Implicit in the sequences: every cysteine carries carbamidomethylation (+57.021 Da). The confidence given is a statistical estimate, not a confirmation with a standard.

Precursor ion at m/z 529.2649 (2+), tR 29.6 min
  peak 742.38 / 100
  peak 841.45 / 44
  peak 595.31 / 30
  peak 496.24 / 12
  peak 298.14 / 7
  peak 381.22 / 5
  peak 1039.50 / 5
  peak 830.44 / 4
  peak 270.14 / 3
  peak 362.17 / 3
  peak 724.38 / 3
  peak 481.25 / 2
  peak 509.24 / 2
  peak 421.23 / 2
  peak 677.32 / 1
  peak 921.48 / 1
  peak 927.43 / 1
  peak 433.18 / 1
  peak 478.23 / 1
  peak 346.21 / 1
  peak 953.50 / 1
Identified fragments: 381.22 y3 +FSK, 496.24 y4 +D, 595.31 y5 +V, 742.38 y6 +F, 841.45 y7 +V, 421.23 y7 2+, 677.32 b6, 478.23 y4-H2O, 298.14 b3-H2O, 346.21 VFV internal, 362.17 FVD internal, 509.24 FVDF internal
Peptide: DTVFVDFSK
P(correct): 99%
Molecular formula: C49H72N10O16; Calculated monoisotopic mass: 1056.5128 Da; Cleavages seen: 5 of 8; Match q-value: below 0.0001; Stretches of unproven order: D1-T2, F7-K9

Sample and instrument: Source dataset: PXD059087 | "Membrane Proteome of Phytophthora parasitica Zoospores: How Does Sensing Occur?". Material from Phytophthora nicotianae was analysed. Flagella and cell bodies separated, membrane proteins enriched (Mem-PER kit), SDS-PAGE gel bands trypsin-digested, C18 desalted; nanoElute C18 Aurora column, timsTOF Pro, positive DDA-PASEF, PEAKS label-free quantification. Cleavage enzyme: trypsin. The mass spectrometer was timsTOF Pro.